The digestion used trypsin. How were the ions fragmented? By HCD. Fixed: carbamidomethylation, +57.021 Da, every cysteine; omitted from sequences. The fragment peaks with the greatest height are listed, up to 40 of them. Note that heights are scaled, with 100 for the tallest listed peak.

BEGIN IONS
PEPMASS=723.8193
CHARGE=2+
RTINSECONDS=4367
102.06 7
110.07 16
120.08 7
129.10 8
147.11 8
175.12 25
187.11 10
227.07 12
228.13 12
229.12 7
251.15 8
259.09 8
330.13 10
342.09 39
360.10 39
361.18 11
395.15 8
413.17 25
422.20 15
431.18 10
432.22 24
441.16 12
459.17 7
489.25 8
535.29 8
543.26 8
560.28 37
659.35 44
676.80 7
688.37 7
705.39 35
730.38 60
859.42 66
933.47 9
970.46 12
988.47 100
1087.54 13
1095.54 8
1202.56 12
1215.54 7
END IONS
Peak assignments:
988.47: y9
859.42: y8
730.38: y7
659.35: y6
342.09: b3-H2O
360.10: b3
560.28: y5
175.12: y1
432.22: y4
1087.54: y10
441.16: b4-H2O
1202.56: y11
227.07: b2-H2O
228.13: VQ internal
970.46: y9-H2O
361.18: y3
431.18: a4
330.13: DDV internal
259.09: EE internal
543.26: y5-NH3
102.06: a1
459.17: b4
229.12: VE internal
Call: EDDVEEAVQAADR (99%)
Bonds covered: 10 of 12 | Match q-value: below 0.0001 | Order taken from the database: E1-D2, A11-D12